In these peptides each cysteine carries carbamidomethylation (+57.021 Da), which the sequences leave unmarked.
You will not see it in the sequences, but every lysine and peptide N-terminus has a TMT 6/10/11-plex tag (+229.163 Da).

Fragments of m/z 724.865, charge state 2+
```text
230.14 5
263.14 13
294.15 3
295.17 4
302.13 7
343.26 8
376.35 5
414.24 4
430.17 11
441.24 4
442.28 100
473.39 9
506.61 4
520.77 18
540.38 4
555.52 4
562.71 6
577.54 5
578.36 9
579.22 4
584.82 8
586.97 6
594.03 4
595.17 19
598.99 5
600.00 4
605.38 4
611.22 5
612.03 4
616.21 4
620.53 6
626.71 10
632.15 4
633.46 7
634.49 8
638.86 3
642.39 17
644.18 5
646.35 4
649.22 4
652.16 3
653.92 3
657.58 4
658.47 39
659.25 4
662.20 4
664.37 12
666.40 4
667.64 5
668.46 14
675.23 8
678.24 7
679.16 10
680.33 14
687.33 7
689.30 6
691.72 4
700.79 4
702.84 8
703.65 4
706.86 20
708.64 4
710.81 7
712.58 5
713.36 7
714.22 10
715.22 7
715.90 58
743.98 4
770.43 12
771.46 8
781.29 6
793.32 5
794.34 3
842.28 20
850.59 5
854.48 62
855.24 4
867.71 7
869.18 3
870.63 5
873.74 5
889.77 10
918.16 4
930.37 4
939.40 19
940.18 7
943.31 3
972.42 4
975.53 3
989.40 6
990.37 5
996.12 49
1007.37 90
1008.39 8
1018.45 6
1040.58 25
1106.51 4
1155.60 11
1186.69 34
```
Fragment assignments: 294.15 is y2; 595.17 is y4; 781.29 is y6; 1007.37 is y8; 1106.51 is y9; 343.26 is b1; 442.28 is b2; 668.46 is b4; 854.48 is b6; 1040.58 is b7; 1155.60 is b8; 989.40 is y8-H2O; 414.24 is a2; 715.90 is prec-H2O++; 1008.39 is y8 isotope
Candidate peptides:
- IVPEGEWDQF 0.99
Elemental formula: C65[13C]4H98N13[15N]O20; Protein's organism: Rattus norvegicus; Neutral mass: 1447.715 Da; Peptide ends: one end was not made by the enzyme

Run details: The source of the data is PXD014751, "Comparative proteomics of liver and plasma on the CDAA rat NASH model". Biological source: Rattus norvegicus. Experimental condition: strain: Han Wistar (RjHan:WI); time: 12 weeks on diet; diet: CDAA and CSAA animals mixed in one TMT plex. enzyme=trypsin. Mass spectrometer: Orbitrap Fusion Lumos. Fragmentation method: CID. Low-resolution MS/MS; allow 0.5 m/z on fragment masses.